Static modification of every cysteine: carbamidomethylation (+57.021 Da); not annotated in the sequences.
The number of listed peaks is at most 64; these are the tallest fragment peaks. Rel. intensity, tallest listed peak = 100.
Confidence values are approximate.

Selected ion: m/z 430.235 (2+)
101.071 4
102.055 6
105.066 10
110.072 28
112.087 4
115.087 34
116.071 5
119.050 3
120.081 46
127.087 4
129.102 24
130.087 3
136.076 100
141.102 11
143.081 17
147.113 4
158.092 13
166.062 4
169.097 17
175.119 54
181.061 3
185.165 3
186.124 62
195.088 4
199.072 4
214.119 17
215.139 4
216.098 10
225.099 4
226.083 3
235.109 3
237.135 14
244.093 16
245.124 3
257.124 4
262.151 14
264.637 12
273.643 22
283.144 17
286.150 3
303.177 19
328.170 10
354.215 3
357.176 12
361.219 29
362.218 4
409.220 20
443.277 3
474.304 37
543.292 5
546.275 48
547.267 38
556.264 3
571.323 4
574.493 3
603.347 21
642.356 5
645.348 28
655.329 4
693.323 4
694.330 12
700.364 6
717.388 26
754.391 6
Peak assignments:
175.119 y1+
262.151 y2+
361.219 y3+
474.304 y4+
603.347 y5+
717.388 y6+
143.081 b2+
257.124 b3+
158.092 y1-NH3+
245.124 y2-NH3+
700.364 y6-NH3+
115.087 a2+
357.176 int(NEL)
102.055 E immonium
112.087 R-NH3 immonium
Suggested sequence: AANELVSR [very high, 99%]
Calculated mass: 858.4559 Da
Bonds covered: 6 of 7
Organism: Neurospora crassa

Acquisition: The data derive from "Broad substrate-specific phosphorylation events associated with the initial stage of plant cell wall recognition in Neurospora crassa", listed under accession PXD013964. The sample under study is from Neurospora crassa. Sample conditions: strain: FGSC 2489; genotype: wild type; medium: Vogel's salts, pre-grown on 2% sucrose; treatment: D-galacturonic acid + L-rhamnose; dose: 1 mM each; time: 2 minute. Peptides were generated by digestion with trypsin. Spectra were acquired on Q Exactive.